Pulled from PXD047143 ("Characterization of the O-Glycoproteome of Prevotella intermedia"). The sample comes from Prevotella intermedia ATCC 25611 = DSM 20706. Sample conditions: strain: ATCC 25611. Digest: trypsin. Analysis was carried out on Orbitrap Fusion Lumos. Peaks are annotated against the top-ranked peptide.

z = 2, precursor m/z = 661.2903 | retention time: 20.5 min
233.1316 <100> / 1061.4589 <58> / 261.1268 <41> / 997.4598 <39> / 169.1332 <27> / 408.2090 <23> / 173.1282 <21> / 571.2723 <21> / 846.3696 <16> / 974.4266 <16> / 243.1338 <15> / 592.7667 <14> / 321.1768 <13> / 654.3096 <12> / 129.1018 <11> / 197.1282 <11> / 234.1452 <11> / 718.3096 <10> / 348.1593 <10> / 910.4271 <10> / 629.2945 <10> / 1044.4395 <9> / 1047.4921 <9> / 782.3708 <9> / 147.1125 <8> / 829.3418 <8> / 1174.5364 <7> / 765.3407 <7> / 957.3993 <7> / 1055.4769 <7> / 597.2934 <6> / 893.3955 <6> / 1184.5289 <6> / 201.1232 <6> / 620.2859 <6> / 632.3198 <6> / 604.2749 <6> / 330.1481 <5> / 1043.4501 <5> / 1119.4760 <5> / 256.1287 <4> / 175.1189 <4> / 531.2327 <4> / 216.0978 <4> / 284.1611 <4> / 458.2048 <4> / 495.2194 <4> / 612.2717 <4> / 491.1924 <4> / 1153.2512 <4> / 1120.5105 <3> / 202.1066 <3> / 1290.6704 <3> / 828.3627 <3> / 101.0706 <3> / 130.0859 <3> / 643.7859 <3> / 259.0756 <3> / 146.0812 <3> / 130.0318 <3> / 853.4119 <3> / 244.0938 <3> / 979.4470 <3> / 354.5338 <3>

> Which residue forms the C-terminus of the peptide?
That is lysine (K).

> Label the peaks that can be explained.
147.11 y1 +K | 234.15 y2 +S | 321.18 y3 +S | 408.21 y4 +S | 571.27 y5 +Y | 718.31 y6 +M(+15.99) | 846.37 y7 +Q | 974.43 y8 +Q | 1061.46 y9 +S | 531.23 y9^2 | 1174.54 y10 +L | 261.13 b2 +M(+15.99)L | 348.16 b3 +S | 604.27 b5 +QQ | 129.10 y1-H2O | 130.09 y1-NH3 | 654.31 y6-CH4SO | 782.37 y7-CH4SO | 828.36 y7-H2O | 829.34 y7-NH3 | 910.43 y8-CH4SO | 957.40 y8-NH3 | 997.46 y9-CH4SO | 1043.45 y9-H2O | 1044.44 y9-NH3 | 197.13 b2-CH4SO | 284.16 b3-CH4SO | 330.15 b3-H2O | 458.20 b4-H2O | 233.13 a2 | 629.29 parent-CH4SO^2 | 173.13 internal-LS-CO | 201.12 internal-LS | 216.10 internal-SQ | 491.19 internal-SQQM(+15.99) | 101.07 imm. Q

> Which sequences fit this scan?
M(+15.99)LSQQM(+15.99)YSSSK
Confidence in the match: very high
Runners-up: none in contention

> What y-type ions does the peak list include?
y1, y2, y3, y4, y5, y6, y7, y8, y9 and y10.

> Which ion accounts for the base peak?
What appears at m/z 233.1316 is a2, namely the first 2 residues (ML), charge 1+, minus CO.